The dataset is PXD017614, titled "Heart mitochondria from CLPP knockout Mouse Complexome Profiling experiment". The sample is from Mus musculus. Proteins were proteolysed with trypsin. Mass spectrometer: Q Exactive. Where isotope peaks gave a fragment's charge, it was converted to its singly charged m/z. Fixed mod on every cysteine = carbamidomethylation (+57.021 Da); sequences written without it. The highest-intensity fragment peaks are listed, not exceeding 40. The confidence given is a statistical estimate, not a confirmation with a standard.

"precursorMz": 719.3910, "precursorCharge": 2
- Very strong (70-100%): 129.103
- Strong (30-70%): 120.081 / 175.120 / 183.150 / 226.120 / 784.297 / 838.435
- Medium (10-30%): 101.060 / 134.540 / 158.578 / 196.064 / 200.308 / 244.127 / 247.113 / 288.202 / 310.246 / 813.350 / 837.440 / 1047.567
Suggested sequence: KDFPLTGYVELR (90%)
Monoisotopic mass: 1436.7664 Da | Precursor mass error: +0.8 ppm | Share of listed intensity explained: 37% | Backbone bonds with an ion: 5 of 11 | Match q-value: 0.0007 | Neutral mass: 1436.767 Da
Fragment ions: b2-H2O at 226.120 | y1 at 175.120 | Imm-F at 120.081 | b2 at 244.127 | y9 at 1047.567 | y7 at 837.440 | y2 at 288.202